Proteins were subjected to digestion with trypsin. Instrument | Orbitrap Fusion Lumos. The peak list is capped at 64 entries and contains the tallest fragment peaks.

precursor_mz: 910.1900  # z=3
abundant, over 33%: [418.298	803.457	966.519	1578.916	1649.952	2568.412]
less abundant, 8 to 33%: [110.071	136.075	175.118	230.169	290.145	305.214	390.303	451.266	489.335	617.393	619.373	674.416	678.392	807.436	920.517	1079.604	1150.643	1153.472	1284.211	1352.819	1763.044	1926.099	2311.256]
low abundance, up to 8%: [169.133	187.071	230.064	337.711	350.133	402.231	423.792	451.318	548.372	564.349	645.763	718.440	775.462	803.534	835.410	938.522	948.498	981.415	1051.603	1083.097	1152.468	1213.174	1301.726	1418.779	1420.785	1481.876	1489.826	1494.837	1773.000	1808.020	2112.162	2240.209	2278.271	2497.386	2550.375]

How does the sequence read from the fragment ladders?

The neutral mass calculated from the precursor m/z 910.1900 and charge 3+ is 2727.548 Da.

Take water plus a proton (19.018) as the start and read the y series from the C-terminus:
y1 175.118: +156.100 = R
y3 451.266: +276.148 = a gap consistent with L/I + Y
y4 564.349: +113.083 = L/I
y5 678.392: +114.043 = N
y6 807.436: +129.044 = E
y7 920.517: +113.081 = L/I
y8 1352.819: +432.302 = K(+304.21)
y10 1578.916: +226.097 = a gap consistent with E + P
y11 1649.952: +71.036 = A
y12 1763.044: +113.092 = L/I
y13 1926.099: +163.055 = Y
y ion 2112.162: +186.063 = a gap consistent with W, or A + D, or E + G
y ion 2240.209: +128.047 = Q
y ion 2311.256: +71.047 = A
From the final y ion to the full peptide (MH+): 417.30 = L/I with the terminal +304.21

b ions read from the N-terminal end; the starting point is a proton (1.007):
b1 418.298: +417.291 = L/I with the terminal +304.21
b2 489.335: +71.037 = A
b3 617.393: +128.058 = Q
b4 674.416: +57.023 = G
b5 803.457: +129.041 = E
b6 966.519: +163.062 = Y
b7 1079.604: +113.085 = L/I
b8 1150.643: +71.039 = A

The steps fix [TMTpro]-LAQGEYLA{226.097}K[TMTpro]LENL{276.148}R, where a mass stands for residues that they leave open. Any L could be I.

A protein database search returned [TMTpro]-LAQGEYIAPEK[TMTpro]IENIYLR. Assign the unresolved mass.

PE weighs 226.095, for the gap of 226.097.
YL weighs 276.147, for the gap of 276.148.
Peptide mass: 2727.546 Da (calculated).

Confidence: confident
Annotation: 136.08 (Imm-Y) | 175.12 (y1) | 187.07 (internal-GE) | 305.21 (tag ion) | 350.13 (internal-GEY) | 390.30 (a1) | 418.30 (b1) | 451.27 (y3) | 489.34 (b2) | 564.35 (y4) | 617.39 (b3) | 674.42 (b4) | 678.39 (y5) | 775.46 (a5) | 803.46 (b5) | 807.44 (y6) | 920.52 (y7) | 938.52 (a6) | 966.52 (b6) | 1051.60 (a7) | 1079.60 (b7) | 1083.10 (b14^2) | 1150.64 (b8) | 1352.82 (y8) | 1578.92 (y10) | 1649.95 (y11) | 1763.04 (y12) | 1926.10 (y13) | 2112.16 (y15) | 2240.21 (y16) | 2278.27 (b15) | 2311.26 (y17)